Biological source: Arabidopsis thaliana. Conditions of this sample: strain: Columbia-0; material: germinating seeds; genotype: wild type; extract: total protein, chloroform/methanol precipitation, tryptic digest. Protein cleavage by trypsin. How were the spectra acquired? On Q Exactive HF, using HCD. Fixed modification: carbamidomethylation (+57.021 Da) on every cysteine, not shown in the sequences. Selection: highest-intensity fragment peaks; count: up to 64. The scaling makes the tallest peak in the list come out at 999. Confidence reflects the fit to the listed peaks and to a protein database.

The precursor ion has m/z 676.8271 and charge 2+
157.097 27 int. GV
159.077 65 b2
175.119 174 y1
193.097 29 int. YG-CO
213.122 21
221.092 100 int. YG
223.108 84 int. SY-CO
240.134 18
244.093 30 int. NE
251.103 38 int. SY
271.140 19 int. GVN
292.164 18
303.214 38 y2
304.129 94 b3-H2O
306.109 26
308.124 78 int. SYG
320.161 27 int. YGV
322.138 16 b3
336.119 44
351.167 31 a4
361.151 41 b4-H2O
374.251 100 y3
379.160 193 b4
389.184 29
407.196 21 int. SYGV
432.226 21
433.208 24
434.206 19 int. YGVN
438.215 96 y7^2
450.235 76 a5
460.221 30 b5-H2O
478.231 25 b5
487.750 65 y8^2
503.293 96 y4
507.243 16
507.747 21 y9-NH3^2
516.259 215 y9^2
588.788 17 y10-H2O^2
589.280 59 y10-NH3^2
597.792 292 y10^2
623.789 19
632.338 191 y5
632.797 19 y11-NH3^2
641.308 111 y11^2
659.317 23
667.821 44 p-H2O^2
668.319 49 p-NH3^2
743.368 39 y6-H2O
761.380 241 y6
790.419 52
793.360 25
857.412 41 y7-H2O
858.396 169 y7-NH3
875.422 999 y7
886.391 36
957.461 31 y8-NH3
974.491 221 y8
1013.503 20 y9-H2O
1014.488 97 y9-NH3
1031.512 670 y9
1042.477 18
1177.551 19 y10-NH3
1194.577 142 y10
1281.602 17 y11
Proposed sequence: ASYGVNEEEAKR
ID confidence: 99%
Observed mass: 1351.640 Da
Residues whose order the peaks leave open: none